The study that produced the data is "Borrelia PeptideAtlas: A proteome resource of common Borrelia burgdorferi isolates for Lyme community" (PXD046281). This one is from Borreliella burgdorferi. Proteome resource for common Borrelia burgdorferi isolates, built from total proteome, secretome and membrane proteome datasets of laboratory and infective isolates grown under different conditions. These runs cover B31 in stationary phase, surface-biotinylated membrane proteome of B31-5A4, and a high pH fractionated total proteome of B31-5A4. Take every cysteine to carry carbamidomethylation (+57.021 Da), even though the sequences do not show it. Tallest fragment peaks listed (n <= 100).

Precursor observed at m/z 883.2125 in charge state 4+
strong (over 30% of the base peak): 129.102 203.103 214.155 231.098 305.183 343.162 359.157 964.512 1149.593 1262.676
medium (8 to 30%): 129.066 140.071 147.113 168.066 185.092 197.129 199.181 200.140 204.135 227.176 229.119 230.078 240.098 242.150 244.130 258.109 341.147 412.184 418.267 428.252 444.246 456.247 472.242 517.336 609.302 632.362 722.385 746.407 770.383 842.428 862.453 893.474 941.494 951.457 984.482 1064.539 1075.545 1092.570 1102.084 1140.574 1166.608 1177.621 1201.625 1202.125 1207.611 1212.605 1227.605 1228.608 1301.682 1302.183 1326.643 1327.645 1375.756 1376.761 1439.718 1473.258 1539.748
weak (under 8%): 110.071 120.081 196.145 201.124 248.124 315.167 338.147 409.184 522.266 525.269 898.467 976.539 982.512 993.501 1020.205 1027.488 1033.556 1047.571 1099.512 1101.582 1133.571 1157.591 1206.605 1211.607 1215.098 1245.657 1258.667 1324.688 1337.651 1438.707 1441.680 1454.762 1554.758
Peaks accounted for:
ion	m/z
H immonium	110.071
F immonium	120.081
y1-H2O	129.102
y1	147.113
internal II-CO	199.181
y4-NH3++	201.124
a2	203.103
y2	204.135
internal QI-CO	214.155
internal II	227.176
internal ID	229.119
internal DN	230.078
b2	231.098
internal EQ-H2O	240.098
internal QI	242.150
internal DK	244.130
internal EQ	258.109
y3	305.183
internal NIS	315.167
internal AEH	338.147
b3-H2O	341.147
internal IDN	343.162
b3	359.157
internal AEHA	409.184
y4	418.267
internal NISL	428.252
a4	444.246
internal IIDN	456.247
b4	472.242
y5	517.336
y6	632.362
y7	746.407
y8	893.474
b16++	898.467
y9	964.512
y10	1092.570
y20++	1101.582
y20++ M+1	1102.084
y11	1149.593
y21-NH3++	1157.591
y22++	1201.625
y22++ M+1	1202.125
y12-NH3	1245.657
y12	1262.676
y24++	1301.682
y24++ M+1	1302.183
y13	1375.756
y13 M+1	1376.761
Putative IDs: {"TEQIIDNISLAEHAIFDDKILGQAFNDVLTGK isolated at M+1": "85%", "another sequence or form": "15%"}
Elemental formula: C157H250N40O52; Calculated monoisotopic mass: 3527.8148 Da; Explained intensity: 69%